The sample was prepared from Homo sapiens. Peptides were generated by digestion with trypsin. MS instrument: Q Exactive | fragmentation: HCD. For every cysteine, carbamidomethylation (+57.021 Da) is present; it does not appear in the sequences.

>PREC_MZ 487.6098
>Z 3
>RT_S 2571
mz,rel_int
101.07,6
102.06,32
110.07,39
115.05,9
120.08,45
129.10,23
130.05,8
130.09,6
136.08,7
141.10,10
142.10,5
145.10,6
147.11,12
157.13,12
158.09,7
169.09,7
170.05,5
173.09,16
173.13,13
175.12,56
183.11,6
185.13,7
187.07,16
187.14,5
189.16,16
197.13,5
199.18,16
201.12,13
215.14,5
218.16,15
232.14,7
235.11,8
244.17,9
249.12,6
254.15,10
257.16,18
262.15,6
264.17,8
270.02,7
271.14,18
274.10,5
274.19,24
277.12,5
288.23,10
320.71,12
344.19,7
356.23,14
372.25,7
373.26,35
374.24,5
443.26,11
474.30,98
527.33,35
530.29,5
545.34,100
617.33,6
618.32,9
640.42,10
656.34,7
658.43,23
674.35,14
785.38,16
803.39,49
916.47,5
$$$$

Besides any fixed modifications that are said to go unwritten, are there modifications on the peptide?
Yes, it bears a diglycine remnant of ubiquitin on K1.

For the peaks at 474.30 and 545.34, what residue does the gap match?
Difference 71.04, in line with alanine (A) (residue mass 71.04).

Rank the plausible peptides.
K(gg)TVSSGELATVVR (99%)

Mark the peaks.
  102.06 immonium E
  145.10 int AT-CO
  157.13 int LA-CO
  158.09 y1-NH3
  173.09 int AT
  173.13 int TV-CO
  175.12 y1
  183.11 int TV-H2O
  185.13 int LA
  187.07 int GE
  201.12 int TV
  257.16 y2-NH3
  264.17 y5-H2O 2+
  274.10 int SGE
  274.19 y2
  320.71 y6-H2O 2+
  344.19 b2
  356.23 y3-NH3
  373.26 y3
  443.26 b3
  474.30 y4
  527.33 y5-H2O
  530.29 b4
  545.34 y5
  617.33 b5
  640.42 y6-H2O
  656.34 b6-H2O
  658.43 y6
  674.35 b6
  785.38 b7-H2O
  803.39 b7
  916.47 b8

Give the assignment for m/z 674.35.
m/z 674.35, ion b6, the first 6 residues (KTVSSG), charge 1+.